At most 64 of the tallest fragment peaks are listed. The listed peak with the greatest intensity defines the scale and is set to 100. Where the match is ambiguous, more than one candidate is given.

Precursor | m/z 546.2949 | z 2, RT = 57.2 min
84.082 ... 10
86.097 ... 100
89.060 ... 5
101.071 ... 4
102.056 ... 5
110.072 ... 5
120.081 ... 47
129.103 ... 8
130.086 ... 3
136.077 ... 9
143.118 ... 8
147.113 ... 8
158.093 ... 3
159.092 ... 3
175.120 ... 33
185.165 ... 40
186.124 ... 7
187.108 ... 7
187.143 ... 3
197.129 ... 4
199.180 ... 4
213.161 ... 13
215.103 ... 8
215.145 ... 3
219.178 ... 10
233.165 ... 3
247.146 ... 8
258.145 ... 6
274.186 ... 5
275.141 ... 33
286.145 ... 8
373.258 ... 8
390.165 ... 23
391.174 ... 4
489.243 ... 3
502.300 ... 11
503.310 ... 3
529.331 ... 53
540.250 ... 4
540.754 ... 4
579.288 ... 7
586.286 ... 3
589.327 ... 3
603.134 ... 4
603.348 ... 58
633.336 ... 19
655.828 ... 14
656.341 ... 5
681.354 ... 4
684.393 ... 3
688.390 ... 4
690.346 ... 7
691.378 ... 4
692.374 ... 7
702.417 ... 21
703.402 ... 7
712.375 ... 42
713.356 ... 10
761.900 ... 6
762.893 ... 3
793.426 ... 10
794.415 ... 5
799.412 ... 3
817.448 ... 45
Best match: (+27.99)-FVDVTEVVR (moderate)
Assignments: immonium E = 102.056 | immonium F = 120.081 | y1-NH3 = 158.093 | y1 = 175.120 | a2 = 247.146 | y2 = 274.186 | b2 = 275.141 | y3 = 373.258 | b3 = 390.165 | y4 = 502.300 | y5 = 603.348 | y6 = 702.417 | y7 = 817.448

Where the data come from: Source organism: Homo sapiens. The proteins underwent trypsin digestion. Instrument and fragmentation method: Q Exactive HF, HCD.